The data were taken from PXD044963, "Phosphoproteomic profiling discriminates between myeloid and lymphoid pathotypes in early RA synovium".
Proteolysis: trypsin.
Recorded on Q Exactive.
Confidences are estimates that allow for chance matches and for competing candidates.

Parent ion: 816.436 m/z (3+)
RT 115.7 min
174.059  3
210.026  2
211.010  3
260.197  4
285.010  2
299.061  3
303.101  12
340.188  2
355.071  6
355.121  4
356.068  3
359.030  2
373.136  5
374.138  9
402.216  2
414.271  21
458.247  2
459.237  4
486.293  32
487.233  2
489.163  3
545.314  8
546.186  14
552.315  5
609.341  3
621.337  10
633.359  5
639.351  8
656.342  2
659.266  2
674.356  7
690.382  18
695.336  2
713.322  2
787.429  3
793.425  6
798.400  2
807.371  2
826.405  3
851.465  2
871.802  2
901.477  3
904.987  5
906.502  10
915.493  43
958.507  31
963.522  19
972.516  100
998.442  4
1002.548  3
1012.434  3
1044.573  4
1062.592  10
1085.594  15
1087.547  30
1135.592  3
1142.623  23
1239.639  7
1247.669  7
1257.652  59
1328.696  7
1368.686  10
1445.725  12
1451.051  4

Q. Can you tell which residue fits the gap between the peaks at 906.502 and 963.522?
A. For a gap of 57.020, the match is glycine (G), with residue mass 57.021.

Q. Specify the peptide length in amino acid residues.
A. Residues: 26.

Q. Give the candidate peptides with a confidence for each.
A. GPTVGGGLPGIGVQGLEGNLQ(deam)MPGIK
Probability: 98%

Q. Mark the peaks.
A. {"260.197": "y2", "414.271": "y4", "545.314": "y5", "552.315": "internal PGIGVQ", "621.337": "b8-H2O", "639.351": "b8", "674.356": "y6", "787.429": "y7", "793.425": "b10", "901.477": "y8", "904.987": "y18++", "906.502": "b11", "958.507": "y9", "963.522": "b12", "1044.573": "b13-H2O", "1062.592": "b13", "1087.547": "y10", "1239.639": "y12-H2O", "1247.669": "b15", "1257.652": "y12", "1368.686": "y13-NH3"}

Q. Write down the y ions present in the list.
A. y2, y4, y5, y6, y7, y8, y9, y10, y12 and y18.

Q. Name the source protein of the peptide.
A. Neuroblast differentiation-associated protein AHNAK (AHNAK, Q09666), residues 5473 to 5498.